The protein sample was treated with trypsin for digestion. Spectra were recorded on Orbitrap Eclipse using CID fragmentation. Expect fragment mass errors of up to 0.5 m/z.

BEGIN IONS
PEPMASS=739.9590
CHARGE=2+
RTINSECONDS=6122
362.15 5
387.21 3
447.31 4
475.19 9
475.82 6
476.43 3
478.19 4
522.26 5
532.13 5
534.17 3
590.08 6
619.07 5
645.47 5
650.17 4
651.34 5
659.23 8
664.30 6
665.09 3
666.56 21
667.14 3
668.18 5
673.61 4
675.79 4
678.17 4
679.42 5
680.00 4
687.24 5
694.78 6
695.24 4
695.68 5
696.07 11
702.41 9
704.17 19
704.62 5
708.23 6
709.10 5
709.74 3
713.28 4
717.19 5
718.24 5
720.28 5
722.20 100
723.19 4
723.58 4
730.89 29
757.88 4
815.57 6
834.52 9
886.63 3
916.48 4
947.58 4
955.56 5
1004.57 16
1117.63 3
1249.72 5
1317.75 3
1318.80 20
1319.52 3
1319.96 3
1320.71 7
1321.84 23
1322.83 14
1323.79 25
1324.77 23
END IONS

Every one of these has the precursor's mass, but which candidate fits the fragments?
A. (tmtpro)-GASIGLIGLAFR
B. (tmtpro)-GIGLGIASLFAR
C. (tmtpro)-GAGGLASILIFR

B
Ion types: b and y; matched: 3 for A, 12 for B and 2 for C.

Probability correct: 90%
Fragment ions:
prec-H2O 2+	730.89
y(10)	1004.57
b(2)	475.19
y(8)	834.52
b(5)	702.41
y(6)	664.30
b(6)	815.57
b(4)	645.47
b(1)	362.15
b(8)-H2O	955.56
y(9)	947.58
a(2)	447.31
b(7)	886.63
y(11)	1117.63